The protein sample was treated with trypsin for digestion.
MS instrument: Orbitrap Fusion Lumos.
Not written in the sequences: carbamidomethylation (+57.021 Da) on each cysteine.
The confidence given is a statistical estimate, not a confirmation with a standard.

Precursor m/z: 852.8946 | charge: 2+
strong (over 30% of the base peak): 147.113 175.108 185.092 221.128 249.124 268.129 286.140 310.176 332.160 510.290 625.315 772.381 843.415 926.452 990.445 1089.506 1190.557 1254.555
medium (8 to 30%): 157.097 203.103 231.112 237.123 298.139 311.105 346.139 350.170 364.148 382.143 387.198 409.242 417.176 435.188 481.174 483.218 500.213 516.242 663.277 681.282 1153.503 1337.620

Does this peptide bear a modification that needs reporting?
Yes. Modification entry: oxidation on M7.

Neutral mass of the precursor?
That works out to 1703.775 Da: (m/z − 1.00728) × 2.

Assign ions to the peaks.
147.113: y1 +K | 310.176: y2 +Y | 409.242: y3 +V | 510.290: y4 +T | 625.315: y5 +D | 772.381: y6 +F | 843.415: y7 +A | 990.445: y8 +M[+15.9949] | 1153.503: y9 +Y | 1254.555: y10 +T | 203.103: b2 +TT | 926.452: y8-CH4SO | 1190.557: y10-CH4SO | 185.092: b2-H2O | 286.140: b3-H2O | 175.108: a2 | 221.128: TF-CO internal | 231.112: TF-H2O internal | 249.124: TF internal | 311.105: YM[+15.9949] internal | 332.160: TTF-H2O internal | 346.139: FDT-H2O internal | 350.170: TTF internal | 364.148: FDT internal | 382.143: YM[+15.9949]A internal | 435.188: AFDT internal | 481.174: M[+15.9949]AFD internal

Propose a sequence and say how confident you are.
TTTFTYM[+15.9949]AFDTVYK (prob. 99%)

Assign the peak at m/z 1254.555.
m/z 1254.555, ion y10, the last 10 residues (TYMAFDTVYK), charge 1+.

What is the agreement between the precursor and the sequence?
Against the calculated m/z of 852.8949, the error is -0.4 ppm.